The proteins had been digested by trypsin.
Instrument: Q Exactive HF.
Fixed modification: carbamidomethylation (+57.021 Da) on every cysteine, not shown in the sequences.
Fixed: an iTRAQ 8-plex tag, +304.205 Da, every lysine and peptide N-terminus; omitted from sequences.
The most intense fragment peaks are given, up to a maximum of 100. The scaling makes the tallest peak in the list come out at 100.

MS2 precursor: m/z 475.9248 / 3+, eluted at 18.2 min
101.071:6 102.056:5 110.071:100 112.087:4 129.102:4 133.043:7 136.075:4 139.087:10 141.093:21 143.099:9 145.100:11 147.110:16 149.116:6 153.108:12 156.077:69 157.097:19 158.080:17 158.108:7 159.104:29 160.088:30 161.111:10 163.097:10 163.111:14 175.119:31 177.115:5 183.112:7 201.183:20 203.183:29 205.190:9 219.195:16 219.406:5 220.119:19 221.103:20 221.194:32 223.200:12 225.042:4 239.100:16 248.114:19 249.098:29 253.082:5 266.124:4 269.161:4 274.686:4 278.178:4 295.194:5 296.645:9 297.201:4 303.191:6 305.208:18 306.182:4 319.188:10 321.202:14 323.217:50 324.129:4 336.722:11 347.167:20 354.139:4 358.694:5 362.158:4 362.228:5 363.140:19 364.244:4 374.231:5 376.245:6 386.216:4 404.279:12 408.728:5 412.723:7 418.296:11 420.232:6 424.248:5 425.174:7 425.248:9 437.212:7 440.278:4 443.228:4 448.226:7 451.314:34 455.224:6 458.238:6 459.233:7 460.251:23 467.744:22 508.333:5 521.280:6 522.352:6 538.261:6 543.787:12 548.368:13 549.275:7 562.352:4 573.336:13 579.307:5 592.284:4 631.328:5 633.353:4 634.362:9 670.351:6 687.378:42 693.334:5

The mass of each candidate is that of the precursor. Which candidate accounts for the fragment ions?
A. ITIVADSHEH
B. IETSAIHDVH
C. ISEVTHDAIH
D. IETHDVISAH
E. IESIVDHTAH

Candidate C, ISEVTHDAIH. The b and y ions that match come to 2 for A, 2 for B, 10 for C, 2 for D and 3 for E.

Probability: 99%
Fragment ions:
| m/z | ion |
|---|---|
| 156.077 | y1 |
| 269.161 | y2 |
| 455.224 | y4 |
| 592.284 | y5 |
| 296.645 | y5^2+ |
| 693.334 | y6 |
| 347.167 | y6^2+ |
| 418.296 | b1 |
| 543.787 | b7^2+ |
| 579.307 | b8^2+ |
| 437.212 | y4-18 |
| 324.129 | internal-HDA |
| 354.139 | internal-THD |
| 425.174 | internal-THDA |
| 102.056 | imm E |
| 110.071 | imm H |